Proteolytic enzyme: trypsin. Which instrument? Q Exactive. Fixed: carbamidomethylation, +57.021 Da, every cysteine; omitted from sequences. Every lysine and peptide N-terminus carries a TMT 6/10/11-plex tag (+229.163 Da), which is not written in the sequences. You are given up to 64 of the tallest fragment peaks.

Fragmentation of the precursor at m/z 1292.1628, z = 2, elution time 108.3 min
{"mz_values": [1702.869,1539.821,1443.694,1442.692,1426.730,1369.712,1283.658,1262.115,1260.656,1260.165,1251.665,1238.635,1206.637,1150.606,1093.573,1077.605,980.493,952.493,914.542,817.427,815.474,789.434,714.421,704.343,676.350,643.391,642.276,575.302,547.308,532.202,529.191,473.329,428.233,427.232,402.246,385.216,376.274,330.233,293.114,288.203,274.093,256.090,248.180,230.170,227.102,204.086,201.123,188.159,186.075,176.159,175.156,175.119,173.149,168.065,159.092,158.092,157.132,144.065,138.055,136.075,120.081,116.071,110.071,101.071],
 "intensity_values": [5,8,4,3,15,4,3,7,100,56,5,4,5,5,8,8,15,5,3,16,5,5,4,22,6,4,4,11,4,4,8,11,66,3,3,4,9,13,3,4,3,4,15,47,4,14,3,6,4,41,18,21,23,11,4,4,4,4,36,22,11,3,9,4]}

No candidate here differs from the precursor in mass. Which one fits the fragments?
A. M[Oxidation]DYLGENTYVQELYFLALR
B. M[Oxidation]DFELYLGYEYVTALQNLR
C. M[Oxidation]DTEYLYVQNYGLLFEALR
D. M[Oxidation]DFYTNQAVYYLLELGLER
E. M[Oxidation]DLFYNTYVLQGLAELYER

Best fit: B
For the b and y ions, the match counts are 2 for A, 13 for B, 2 for C, 1 for D and 1 for E.

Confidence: 0.90
Marked peaks: 101.07 is Imm-Q, 120.08 is Imm-F, 136.08 is Imm-Y, 158.09 is y_1-NH3, 175.12 is y_1, 230.17 is intact tag, 288.20 is y_2, 385.22 is y_3-NH3, 402.25 is y_3, 428.23 is b_2-CH4SO, 575.30 is b_3-CH4SO, 643.39 is y_5, 676.35 is y_11-H2O²⁺, 704.34 is b_4-CH4SO, 714.42 is y_6, 815.47 is y_7, 817.43 is b_5-CH4SO, 914.54 is y_8, 980.49 is b_6-CH4SO, 1077.61 is y_9, 1093.57 is b_7-CH4SO, 1206.64 is y_10, 1369.71 is y_11, 1426.73 is y_12, 1539.82 is y_13, 1702.87 is y_14